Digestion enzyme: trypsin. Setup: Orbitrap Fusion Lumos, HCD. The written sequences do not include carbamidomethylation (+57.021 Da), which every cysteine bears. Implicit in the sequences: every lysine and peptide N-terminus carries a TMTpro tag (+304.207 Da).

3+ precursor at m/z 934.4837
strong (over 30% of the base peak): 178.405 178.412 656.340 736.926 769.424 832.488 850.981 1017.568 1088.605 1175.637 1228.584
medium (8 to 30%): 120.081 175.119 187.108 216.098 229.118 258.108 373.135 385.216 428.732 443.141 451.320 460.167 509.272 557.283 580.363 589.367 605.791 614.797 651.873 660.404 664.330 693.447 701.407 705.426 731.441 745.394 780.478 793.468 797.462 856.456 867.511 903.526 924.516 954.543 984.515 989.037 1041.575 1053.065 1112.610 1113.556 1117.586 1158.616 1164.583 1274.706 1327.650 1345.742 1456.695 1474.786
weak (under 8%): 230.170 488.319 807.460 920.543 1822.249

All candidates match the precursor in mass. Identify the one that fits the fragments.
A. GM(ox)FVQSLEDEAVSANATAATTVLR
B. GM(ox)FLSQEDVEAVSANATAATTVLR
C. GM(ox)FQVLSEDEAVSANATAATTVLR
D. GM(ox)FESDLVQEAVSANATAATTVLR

Result: B, GM(ox)FLSQEDVEAVSANATAATTVLR. The b and y ions that match come to 17 for A, 22 for B, 17 for C and 17 for D.

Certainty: 99%
Matched peaks:
120.08  imm(F)
175.12  y1
187.11  int(VS)
216.10  int(SQ)
229.12  int(VE)
258.11  int(QE)
373.14  int(QED)
460.17  int(SQED)
488.32  y4
509.27  b2
589.37  y5
656.34  b3
660.40  y6
705.43  b4-64
731.44  y7
769.42  b4
832.49  y8
856.46  b5
903.53  y9
984.52  b6
1017.57  y10
1088.61  y11
1113.56  b7
1158.62  y12-17
1164.58  b8-64
1175.64  y12
1228.58  b8
1274.71  y13
1327.65  b9
1345.74  y14
1456.70  b10
1474.79  y15